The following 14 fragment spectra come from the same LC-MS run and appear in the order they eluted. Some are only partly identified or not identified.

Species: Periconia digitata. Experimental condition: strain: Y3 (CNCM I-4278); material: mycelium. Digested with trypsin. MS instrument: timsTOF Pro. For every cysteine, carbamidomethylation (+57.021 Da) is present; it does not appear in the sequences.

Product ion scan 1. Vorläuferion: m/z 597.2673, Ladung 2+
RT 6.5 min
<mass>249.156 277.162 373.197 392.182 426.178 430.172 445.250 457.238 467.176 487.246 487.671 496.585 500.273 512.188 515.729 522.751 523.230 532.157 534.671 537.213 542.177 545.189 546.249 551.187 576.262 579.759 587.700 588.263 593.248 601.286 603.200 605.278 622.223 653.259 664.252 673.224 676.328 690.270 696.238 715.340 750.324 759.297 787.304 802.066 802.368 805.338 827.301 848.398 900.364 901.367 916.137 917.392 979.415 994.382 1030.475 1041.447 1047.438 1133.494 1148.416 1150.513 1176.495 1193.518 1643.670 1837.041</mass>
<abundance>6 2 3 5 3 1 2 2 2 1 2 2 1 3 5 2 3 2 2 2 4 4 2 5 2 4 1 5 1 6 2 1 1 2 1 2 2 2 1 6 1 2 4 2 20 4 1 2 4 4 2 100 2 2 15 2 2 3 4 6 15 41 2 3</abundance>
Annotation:
- 487.246: y4
- 601.286: y5
- 715.340: y6
- 802.368: y7
- 917.392: y8
- 1030.475: y9
- 392.182: b3
- 593.248: b5
- 1047.438: b9
- 900.364: y8-NH3
- 690.270: b6-NH3
- 901.367: b8-NH3
- 249.156: a2
- 588.263: p-H2O²⁺
Leading candidate: YIDSNNNPEK, secure, 99%

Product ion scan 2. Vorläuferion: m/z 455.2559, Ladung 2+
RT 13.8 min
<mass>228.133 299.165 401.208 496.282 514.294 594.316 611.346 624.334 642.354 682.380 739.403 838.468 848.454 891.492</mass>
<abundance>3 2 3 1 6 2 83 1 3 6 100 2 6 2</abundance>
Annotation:
- 401.208: y3
- 514.294: y4
- 611.346: y5
- 682.380: y6
- 739.403: y7
- 838.468: y8
- 228.133: b3
- 299.165: b4
- 496.282: y4-H2O
- 594.316: y5-NH3
Leading candidate: AVGAPIERP, secure, 99%

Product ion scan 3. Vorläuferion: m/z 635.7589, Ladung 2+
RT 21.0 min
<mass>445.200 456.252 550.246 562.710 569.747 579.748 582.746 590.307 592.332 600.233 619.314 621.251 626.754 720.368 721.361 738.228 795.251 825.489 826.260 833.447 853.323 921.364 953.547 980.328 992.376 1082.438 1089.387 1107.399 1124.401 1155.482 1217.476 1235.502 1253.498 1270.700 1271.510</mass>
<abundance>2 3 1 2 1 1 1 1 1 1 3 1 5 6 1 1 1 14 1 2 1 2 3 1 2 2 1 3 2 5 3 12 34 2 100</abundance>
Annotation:
- 590.307: y6
- 1155.482: y11
- 738.228: b7
- 1124.401: b11
- 853.323: y8-H2O
- 1107.399: b11-NH3
- 626.754: p-H2O²⁺
Leading candidate: DGNLVEGSIADK + an iron(III) ion in place of three protons (+52.911 Da) (site open), uncertain, 40%; alternatively something else, uncertain, 60%

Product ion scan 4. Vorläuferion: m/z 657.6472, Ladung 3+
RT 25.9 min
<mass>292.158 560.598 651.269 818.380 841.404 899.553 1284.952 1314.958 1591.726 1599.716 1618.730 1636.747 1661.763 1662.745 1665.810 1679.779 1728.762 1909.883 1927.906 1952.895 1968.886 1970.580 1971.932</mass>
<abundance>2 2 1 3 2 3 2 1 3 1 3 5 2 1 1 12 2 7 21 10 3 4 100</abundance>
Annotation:
- 899.553: y9
- 1679.779: y16
- 560.598: y16³⁺
- 1661.763: y16-H2O
- 1662.745: y16-NH3
Leading candidate: YKPQDATTNPSLILAASK and an iron(III) ion in place of three protons (+52.911 Da), position not fixed by the fragments, uncertain, 40%; alternatively something else, uncertain, 60%

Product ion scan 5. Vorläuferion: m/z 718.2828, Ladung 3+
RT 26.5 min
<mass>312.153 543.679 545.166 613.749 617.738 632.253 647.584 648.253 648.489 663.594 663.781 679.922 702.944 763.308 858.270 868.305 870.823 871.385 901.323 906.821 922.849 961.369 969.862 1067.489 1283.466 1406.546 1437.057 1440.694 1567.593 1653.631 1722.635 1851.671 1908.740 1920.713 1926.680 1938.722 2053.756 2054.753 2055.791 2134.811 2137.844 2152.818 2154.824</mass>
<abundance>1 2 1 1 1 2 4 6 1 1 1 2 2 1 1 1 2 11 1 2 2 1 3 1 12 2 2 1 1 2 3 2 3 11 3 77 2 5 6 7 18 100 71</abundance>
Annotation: none made
Leading candidate: no reliable match

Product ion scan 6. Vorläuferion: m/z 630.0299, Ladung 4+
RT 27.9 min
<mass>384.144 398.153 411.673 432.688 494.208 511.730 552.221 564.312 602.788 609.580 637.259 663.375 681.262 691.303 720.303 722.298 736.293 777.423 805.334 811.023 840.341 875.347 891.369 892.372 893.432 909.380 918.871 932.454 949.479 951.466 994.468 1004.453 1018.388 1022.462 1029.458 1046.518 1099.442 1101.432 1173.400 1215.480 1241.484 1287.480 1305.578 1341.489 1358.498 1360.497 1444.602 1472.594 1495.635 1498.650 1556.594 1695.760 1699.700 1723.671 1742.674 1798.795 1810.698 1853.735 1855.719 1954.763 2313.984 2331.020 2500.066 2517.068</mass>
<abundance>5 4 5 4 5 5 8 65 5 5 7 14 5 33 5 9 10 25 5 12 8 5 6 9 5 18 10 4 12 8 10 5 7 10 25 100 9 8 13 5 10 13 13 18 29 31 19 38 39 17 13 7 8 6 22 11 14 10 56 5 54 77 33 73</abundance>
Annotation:
- 564.312: y5
- 663.375: y6
- 777.423: y7
- 949.479: y9
- 1046.518: y10
- 1495.635: y14
- 1695.760: y16
- 2331.020: y21
- 909.380: b8
- 1022.462: b9
- 511.730: b9²⁺
- 1358.498: b12
- 736.293: b13²⁺
- 932.454: y9-NH3
- 2313.984: y21-NH3
- 891.369: b8-H2O
- 1004.453: b9-H2O
- 918.871: b17-H2O²⁺
- 994.468: a9
Leading candidate: SVEMHHTSLPEGLPGDNVGFNVK with an iron(III) ion in place of three protons (+52.911 Da) (unlocalised), uncertain, 40%; alternatively something else, uncertain, 60%

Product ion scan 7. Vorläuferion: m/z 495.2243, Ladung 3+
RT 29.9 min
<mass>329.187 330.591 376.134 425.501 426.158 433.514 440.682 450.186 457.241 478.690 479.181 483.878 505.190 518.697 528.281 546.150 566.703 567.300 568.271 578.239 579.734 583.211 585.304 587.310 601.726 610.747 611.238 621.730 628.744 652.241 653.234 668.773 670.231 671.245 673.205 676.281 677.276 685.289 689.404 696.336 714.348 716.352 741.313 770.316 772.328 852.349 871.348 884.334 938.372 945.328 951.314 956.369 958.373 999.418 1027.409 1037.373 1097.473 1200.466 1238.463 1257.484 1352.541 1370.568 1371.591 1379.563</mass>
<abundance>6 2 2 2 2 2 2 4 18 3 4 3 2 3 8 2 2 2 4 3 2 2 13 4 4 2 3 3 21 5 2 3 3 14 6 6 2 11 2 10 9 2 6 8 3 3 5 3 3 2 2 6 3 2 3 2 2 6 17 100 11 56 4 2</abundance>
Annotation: none made
Leading candidate: no confident match

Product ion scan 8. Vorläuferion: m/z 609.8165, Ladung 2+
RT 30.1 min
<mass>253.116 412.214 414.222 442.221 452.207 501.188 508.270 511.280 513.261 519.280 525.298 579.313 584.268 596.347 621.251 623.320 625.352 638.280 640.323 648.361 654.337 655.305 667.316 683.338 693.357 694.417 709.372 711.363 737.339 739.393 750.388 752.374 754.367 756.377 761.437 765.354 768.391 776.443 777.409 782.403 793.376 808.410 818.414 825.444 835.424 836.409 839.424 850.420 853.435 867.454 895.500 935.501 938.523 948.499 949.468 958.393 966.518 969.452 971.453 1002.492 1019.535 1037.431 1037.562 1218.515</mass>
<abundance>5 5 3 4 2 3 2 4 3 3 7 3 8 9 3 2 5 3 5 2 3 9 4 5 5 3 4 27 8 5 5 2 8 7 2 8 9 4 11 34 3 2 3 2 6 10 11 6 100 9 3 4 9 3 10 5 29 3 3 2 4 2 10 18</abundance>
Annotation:
- 253.116: y2
- 508.270: y5
- 579.313: y6
- 777.409: y8
- 442.221: b4
- 640.323: b6
- 711.363: b7
- 782.403: b8
- 853.435: b9
- 966.518: b10
- 1037.562: b11
- 1002.492: y10-H2O
- 693.357: b7-H2O
- 835.424: b9-H2O
- 836.409: b9-NH3
- 948.499: b10-H2O
- 1019.535: b11-H2O
- 825.444: a9
- 938.523: a10
- 412.214: internal PTAAA
- 525.298: internal PTAAAL
Leading candidate: VVNEPTAAALAY, secure, 99%

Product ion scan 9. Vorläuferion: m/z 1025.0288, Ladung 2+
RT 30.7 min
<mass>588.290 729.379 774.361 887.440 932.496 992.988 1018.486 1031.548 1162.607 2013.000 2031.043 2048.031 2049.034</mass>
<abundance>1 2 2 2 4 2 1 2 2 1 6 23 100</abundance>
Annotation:
- 932.496: y9
- 1031.548: y10
- 1162.607: y11
- 588.290: b6
- 774.361: b8
- 887.440: b9
- 1018.486: b10
- 2049.034: p
Leading candidate: LQSASTGEIMVTNDGATILK, probable, 90%

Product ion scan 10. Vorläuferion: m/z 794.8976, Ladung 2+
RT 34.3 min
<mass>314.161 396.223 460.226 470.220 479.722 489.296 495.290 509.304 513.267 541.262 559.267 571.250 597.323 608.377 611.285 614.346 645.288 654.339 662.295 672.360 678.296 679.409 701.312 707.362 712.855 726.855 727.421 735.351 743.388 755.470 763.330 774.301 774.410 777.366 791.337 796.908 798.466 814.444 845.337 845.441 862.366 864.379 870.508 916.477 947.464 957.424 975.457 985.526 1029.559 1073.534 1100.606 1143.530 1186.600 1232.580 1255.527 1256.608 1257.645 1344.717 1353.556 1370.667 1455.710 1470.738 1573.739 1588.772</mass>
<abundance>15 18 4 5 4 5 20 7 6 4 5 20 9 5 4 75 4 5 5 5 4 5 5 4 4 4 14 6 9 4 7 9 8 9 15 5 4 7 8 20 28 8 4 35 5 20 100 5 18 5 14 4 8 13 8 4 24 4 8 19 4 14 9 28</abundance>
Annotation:
- 614.346: y6
- 727.421: y7
- 798.466: y8
- 571.250: b5
- 791.337: b7
- 862.366: b8
- 975.457: b9
- 1143.530: b11
- 1256.608: b12
- 1370.667: b13
- 597.323: y6-NH3
- 1257.645: y12-H2O
- 774.301: b7-NH3
- 845.337: b8-NH3
- 957.424: b9-H2O
- 763.330: a7
- 396.223: internal PAIN
- 495.290: internal PAINV
Leading candidate: NAQEQGYAIPAINVT, secure, 99%

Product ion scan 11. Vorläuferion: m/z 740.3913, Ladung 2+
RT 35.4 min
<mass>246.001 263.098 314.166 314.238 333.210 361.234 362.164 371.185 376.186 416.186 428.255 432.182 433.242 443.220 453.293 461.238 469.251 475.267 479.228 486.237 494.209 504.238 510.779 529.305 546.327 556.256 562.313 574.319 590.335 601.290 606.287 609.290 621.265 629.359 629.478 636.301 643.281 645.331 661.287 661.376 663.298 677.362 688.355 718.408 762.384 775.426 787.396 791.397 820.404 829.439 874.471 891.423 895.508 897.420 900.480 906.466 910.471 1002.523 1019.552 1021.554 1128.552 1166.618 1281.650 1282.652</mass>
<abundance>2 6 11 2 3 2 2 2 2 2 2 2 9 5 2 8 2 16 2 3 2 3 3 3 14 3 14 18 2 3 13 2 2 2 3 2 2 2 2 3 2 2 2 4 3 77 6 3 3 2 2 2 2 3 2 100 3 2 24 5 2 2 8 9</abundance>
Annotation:
- 333.210: y3
- 562.313: y6
- 661.376: y7
- 718.408: y8
- 775.426: y9
- 906.466: y10
- 1019.552: y11
- 1166.618: y12
- 1281.650: y13
- 314.166: b3
- 461.238: b4
- 574.319: b5
- 762.384: b7
- 1002.523: y11-NH3
- 443.220: b4-H2O
- 900.480: b9-H2O
- 433.242: a4
- 546.327: a5
- 376.186: internal DFL
- 1282.652: y13+i
Leading candidate: VVDFLMGGVSAAVSK, secure, 99%

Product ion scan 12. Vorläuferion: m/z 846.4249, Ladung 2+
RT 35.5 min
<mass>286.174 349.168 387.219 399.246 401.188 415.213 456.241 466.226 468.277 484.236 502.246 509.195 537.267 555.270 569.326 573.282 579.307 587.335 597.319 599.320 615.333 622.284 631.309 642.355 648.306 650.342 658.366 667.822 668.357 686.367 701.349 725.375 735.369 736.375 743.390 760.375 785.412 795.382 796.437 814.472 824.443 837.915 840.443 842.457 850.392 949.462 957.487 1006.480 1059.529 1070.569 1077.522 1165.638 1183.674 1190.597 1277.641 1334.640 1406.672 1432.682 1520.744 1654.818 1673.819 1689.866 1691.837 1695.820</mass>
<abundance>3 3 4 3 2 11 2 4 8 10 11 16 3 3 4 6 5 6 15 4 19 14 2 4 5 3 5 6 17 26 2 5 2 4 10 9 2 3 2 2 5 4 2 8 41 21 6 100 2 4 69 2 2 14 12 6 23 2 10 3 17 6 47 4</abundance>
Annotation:
- 349.168: y3
- 509.195: y4
- 622.284: y5
- 735.369: y6
- 850.392: y7
- 949.462: y8
- 1006.480: y9
- 1077.522: y10
- 1190.597: y11
- 1277.641: y12
- 1406.672: y13
- 760.375: y14²⁺
- 286.174: b3
- 415.213: b4
- 502.246: b5
- 615.333: b6
- 686.367: b7
- 743.390: b8
- 842.457: b9
- 957.487: b10
- 1070.569: b11
- 1183.674: b12
- 466.226: y8-H2O²⁺
- 1059.529: y10-H2O
- 484.236: b5-H2O
- 597.319: b6-H2O
- 668.357: b7-H2O
- 725.375: b8-H2O
- 824.443: b9-H2O
- 1165.638: b12-H2O
- 387.219: a4
- 587.335: a6
- 837.915: p-NH3²⁺
- 1691.837: p
Leading candidate: TAIESLAGVDILCSDK, secure, 99%

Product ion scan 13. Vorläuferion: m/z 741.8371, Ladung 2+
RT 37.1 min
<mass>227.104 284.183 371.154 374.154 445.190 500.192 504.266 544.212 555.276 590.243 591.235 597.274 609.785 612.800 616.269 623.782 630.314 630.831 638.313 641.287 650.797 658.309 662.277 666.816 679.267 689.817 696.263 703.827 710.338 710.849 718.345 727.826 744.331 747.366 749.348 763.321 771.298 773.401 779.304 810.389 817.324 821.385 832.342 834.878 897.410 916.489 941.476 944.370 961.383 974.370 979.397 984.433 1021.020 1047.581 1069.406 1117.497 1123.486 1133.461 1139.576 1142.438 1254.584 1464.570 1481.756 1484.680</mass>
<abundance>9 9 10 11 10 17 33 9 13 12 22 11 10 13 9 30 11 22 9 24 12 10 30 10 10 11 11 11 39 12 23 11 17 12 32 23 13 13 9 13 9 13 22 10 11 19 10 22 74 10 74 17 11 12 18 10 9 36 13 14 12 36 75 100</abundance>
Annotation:
- 821.385: y8
- 591.235: b5
- 662.277: b6
- 763.321: b7
- 979.397: b9
- 1133.461: b11
- 832.342: b8-H2O
- 961.383: b9-H2O
- 371.154: internal SEPG
Leading candidate: QDFAEATSEPGLAF, favoured, 80%; alternatively something else, outside chance, 20%

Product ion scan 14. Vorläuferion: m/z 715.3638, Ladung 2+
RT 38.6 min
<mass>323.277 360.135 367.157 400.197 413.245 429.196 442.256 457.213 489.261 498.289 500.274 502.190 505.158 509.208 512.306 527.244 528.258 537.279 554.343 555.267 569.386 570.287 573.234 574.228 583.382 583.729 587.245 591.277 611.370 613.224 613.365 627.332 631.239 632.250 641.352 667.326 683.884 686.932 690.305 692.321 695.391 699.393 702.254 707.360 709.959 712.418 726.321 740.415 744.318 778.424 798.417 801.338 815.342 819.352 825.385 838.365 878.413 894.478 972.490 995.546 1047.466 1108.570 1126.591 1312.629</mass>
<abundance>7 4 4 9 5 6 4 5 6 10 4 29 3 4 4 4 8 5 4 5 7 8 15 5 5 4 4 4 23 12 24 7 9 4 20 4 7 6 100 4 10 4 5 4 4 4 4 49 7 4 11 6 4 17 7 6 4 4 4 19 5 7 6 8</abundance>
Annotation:
- 690.305: y7
- 819.352: y8
- 1047.466: y10
- 498.289: b5
- 611.370: b6
- 740.415: b7
- 894.478: b9
- 995.546: b10
- 1126.591: b11
- 1312.629: b13
- 801.338: y8-H2O
- 1108.570: b11-H2O
- 583.382: a6
- 712.418: a7
- 502.190: internal PGTMD
- 573.234: internal PGTMDA
Leading candidate: AVLVDLEPGTMDAV, secure, 99%